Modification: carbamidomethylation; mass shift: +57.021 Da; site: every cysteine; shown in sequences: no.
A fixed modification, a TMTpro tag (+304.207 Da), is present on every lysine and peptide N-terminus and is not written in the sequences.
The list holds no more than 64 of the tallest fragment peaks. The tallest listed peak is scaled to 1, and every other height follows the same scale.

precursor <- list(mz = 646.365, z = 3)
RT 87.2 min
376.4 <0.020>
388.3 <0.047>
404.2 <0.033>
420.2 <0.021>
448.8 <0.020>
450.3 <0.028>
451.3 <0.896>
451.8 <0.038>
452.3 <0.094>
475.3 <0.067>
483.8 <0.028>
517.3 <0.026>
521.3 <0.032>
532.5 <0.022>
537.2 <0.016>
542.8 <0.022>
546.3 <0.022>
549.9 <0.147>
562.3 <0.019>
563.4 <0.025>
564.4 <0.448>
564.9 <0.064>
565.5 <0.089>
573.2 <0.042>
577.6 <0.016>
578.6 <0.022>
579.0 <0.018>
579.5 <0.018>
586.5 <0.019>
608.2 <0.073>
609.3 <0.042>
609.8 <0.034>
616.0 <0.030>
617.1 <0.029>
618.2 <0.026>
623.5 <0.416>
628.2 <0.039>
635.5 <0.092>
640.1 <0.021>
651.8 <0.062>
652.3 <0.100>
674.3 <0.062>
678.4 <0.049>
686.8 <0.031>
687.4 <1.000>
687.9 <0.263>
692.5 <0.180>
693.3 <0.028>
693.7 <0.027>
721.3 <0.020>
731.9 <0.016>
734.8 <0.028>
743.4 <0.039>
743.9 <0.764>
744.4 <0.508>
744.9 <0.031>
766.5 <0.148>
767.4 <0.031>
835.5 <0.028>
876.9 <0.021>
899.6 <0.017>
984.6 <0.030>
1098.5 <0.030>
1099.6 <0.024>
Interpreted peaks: 451.3 (y1), 475.3 (b2), 521.3 (b8++), 542.8 (y8++), 549.9 (b9++), 564.4 (y2), 623.5 (b10++), 635.5 (y3), 652.3 (b11++), 687.4 (b12++), 692.5 (y4), 743.9 (b13++), 766.5 (b5), 767.4 (b5 iso1), 835.5 (b6-H2O), 984.6 (b7), 1098.5 (b9), 1099.6 (b9 iso1)
Proposed peptide: AVSGFSMGGFGALK (high)
Molecular formula: C76[13C]14H143N17[15N]4O23S; Calculated monoisotopic mass: 1936.0737 Da; Bond coverage: 10 of 13; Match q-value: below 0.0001; Species: Streptomyces formicae; Precursor neutral mass: 1936.073 Da; Stretches of unproven order: A1-V2, S3-F5

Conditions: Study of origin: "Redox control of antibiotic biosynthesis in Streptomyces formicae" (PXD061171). The sample material stems from Streptomyces formicae. Conditions of this sample: material: whole-cell biomass; medium: SFM agar; time: 5 days growth. Proteolysis was carried out with trypsin. Acquired on Orbitrap Eclipse with CID. Fragment m/z values are accurate only to about 0.5.